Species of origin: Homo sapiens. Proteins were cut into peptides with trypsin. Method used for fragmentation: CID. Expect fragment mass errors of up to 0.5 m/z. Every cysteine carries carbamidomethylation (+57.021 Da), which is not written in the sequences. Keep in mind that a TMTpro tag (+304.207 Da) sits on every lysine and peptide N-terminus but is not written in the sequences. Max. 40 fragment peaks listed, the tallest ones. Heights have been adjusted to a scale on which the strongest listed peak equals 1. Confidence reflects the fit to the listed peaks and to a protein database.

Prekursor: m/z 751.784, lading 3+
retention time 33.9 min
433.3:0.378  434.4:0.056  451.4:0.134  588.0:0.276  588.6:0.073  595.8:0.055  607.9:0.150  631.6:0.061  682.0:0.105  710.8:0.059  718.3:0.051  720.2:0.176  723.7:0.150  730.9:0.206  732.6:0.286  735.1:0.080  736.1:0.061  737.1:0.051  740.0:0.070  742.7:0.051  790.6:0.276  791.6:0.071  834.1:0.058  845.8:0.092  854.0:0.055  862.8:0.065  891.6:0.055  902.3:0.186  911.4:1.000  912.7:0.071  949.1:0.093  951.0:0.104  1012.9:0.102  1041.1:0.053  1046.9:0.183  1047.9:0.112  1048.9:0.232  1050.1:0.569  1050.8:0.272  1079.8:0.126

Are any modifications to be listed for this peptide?
No, none.

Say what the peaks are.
{"b1": 433.3, "y1": 451.4, "b5²⁺": 588.0, "y11³⁺": 607.9, "b6²⁺": 631.6, "b7²⁺": 682.0, "b8-H2O²⁺": 723.7, "b8²⁺": 732.6, "y4": 790.6, "y4+i": 791.6, "b10²⁺": 845.8, "y10²⁺": 862.8, "y5": 891.6, "b11²⁺ or y11-H2O²⁺": 902.3, "y11²⁺": 911.4, "y7": 1079.8}

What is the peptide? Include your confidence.
QPPKDSTTPEIK
How sure: 99%
Other contenders: n/a

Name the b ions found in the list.
b1, b5, b6, b7, b8 and b10.

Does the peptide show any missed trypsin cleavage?
1 in total, after K4.

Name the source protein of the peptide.
Probable RNA-binding protein 19 (RBM19, Q9Y4C8), residues 101 to 112.